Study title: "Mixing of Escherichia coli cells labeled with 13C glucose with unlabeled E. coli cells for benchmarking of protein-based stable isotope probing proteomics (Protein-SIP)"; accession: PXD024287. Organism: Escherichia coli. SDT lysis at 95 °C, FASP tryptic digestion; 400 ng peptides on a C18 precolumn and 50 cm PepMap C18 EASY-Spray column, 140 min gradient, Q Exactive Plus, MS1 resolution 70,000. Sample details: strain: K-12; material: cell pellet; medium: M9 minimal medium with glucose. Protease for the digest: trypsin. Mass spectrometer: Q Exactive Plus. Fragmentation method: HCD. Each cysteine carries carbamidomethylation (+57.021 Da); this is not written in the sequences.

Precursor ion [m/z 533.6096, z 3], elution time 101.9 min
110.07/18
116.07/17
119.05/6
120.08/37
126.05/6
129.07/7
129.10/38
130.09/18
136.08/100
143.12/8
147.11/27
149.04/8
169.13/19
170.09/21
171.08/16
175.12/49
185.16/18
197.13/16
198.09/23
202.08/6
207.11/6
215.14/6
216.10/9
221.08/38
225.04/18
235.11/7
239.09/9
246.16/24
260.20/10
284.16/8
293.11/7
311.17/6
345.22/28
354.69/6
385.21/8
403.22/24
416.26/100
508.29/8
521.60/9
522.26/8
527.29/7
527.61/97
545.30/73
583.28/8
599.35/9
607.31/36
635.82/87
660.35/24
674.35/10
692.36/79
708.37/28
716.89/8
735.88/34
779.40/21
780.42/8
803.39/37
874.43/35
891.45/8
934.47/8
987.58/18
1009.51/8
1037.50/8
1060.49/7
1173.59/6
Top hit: QSLGGLIEAYEAVAR plus a sodium ion in place of a proton (+21.982 Da), site not determined
Match probability: 90%
Protein's organism: Escherichia coli; Neutral mass: 1597.807 Da
Ion assignments: y1 = 175.12, y2 = 246.16, y3 = 345.22, y4 = 416.26, y5 = 545.30, y6 = 708.37, y6 2+ = 354.69, y7 = 779.40, y9 2+ = 522.26, y11 2+ = 607.31, y12 2+ = 635.82, y13 2+ = 692.36, y14 2+ = 735.88, b2 = 216.10, b9 = 891.45, y5-H2O = 527.29, b2-H2O = 198.09, b3-H2O = 311.17, b8-NH3 = 803.39, b9-NH3 = 874.43, b10-NH3 = 1037.50, p-H2O 3+ = 527.61, int AY-CO = 207.11, int AY = 235.11, int YE = 293.11, Y immonium = 136.08